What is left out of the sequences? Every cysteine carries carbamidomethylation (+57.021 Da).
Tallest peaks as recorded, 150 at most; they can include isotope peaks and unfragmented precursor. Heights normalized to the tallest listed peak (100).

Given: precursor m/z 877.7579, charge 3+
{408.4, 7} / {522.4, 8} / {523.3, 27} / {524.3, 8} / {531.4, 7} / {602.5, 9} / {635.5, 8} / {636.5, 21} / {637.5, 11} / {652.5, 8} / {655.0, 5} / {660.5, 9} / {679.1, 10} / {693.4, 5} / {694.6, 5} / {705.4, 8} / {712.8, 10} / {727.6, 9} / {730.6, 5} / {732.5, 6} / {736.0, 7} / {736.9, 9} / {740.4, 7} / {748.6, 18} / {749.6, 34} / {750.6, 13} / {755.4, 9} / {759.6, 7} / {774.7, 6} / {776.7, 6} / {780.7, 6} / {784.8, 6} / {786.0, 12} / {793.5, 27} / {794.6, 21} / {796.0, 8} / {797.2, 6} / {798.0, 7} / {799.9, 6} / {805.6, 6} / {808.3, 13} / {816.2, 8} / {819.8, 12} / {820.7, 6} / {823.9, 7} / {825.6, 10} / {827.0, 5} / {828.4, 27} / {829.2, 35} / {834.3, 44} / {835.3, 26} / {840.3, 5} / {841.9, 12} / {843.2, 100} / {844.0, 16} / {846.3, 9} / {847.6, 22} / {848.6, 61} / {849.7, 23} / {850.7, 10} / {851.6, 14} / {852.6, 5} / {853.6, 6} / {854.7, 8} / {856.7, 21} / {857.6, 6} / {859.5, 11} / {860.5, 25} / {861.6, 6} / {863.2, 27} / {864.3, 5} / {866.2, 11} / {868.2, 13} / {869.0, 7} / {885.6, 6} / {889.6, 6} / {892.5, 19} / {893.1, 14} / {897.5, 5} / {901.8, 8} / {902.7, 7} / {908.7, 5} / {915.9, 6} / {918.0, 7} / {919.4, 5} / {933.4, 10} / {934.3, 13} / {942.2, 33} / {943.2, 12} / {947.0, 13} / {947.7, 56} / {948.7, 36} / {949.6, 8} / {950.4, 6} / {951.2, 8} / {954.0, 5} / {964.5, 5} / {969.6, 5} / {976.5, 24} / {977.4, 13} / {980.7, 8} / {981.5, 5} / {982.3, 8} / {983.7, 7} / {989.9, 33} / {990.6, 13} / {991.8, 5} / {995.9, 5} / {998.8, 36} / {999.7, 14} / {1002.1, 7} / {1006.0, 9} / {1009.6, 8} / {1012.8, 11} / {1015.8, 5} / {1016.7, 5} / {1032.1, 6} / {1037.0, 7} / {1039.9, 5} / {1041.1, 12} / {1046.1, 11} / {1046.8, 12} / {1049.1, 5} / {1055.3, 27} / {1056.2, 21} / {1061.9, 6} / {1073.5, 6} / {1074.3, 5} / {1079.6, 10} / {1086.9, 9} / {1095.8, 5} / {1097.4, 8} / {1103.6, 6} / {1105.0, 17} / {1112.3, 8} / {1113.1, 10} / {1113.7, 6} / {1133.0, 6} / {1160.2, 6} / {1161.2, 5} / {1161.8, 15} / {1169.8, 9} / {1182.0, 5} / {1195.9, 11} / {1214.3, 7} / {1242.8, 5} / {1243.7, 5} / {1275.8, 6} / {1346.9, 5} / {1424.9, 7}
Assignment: IYSHDGTDSPPDANDVVVILN(+0.98)NFK
Conf.: 50%
Other possibilities: IYSHDGTDSPPDANDVVVILNN(+0.98)FK [35%]
Too few site-determining ions to place the modification firmly.
Protein: UDP-glucose:glycoprotein glucosyltransferase 1 (Uggt1, Q6P5E4); Location: 1178-1201; Protein's organism: Mus musculus; Measured neutral mass: 2630.252 Da
Ion assignments, assuming the first: 843.2 [b16++]; 848.6 [y7+]; 947.7 [y8+]; 948.7 [y8+ 13C]; 998.8 [b19++]; 749.6 [y6+]; 942.2 [b18++]; 989.9 [b19-H2O++]; 523.3 [y4+]; 1055.3 [b20++]; 793.5 [b15++]; 976.5 [b9+]; 849.7 [y7+ 13C]; 636.5 [y5+]; 892.5 [b17++]; 1161.8 [y10+]; 977.4 [b9+ 13C]; 750.6 [y6+ 13C]; 1046.8 [y9+]; 637.5 [y5+ 13C]; 679.1 [b13++]; 524.3 [y4+ 13C]; 736.0 [b14++]; 408.4 [y3+]; 1073.5 [b10+]; 732.5 [y6-NH3+]; 1275.8 [y11+]; 889.6 [b8+]; 1346.9 [y12+]

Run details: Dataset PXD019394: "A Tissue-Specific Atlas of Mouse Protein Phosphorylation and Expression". Sample origin: Mus musculus. Protein cleavage by trypsin. MS2 spectra: CID, acquired on LTQ Orbitrap. MS2 resolution: low (0.5 m/z tolerance).